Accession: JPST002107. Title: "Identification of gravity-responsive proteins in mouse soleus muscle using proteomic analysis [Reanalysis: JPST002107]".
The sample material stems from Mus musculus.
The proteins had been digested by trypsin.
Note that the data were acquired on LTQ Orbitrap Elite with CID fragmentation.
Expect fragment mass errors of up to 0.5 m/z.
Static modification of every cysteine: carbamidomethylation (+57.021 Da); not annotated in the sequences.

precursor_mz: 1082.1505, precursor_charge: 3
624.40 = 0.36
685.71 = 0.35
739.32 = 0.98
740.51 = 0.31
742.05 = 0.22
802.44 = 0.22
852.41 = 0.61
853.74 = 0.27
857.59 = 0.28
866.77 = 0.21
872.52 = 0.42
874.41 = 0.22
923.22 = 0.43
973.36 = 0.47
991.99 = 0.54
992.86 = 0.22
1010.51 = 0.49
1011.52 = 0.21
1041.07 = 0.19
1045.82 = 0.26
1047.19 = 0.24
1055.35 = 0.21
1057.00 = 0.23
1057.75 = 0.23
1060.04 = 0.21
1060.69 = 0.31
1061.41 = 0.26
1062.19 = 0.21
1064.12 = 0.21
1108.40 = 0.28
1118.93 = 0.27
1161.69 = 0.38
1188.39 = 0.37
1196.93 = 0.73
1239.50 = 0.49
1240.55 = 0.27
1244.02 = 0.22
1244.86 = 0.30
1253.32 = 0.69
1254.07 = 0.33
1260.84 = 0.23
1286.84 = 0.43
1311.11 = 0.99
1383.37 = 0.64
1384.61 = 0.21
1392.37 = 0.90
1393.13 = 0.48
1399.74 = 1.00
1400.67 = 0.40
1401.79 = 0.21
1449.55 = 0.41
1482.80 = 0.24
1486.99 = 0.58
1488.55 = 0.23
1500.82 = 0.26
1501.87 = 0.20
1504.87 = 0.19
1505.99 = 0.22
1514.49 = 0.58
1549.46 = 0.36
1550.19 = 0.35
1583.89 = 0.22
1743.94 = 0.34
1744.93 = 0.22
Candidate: CHQYDGLVELATICALCN(deam)DSALDYNEAK
Reliability: 0.55
Alternative assignments: CHQYDGLVELATICALCNDSALDYNEAK isolated at M+1 - 0.20; anything else - 0.25
Deamidation and a 13C precursor both add about 1 Da.
Measured neutral mass: 3243.430 Da
Annotated peaks (top candidate):
b23(2+) 1311.11
y6 739.32
b24(2+) 1392.37
b21(2+) 1196.93
b22(2+) 1253.32
y7 852.41
b26(2+) 1514.49
y9 1010.51
b8 973.36
b16(2+) or y8 923.22
b25(2+) 1449.55
b20(2+) 1161.69
y5 624.40
b27(2+) 1549.46
y6 isotope 740.51
b18(2+) 1060.69
b15-18(2+) 857.59
y10-17 1108.40
b13 1500.82
b13-18 1482.80
b7 874.41
b15(2+) 866.77
y9 isotope 1011.52
b13 isotope 1501.87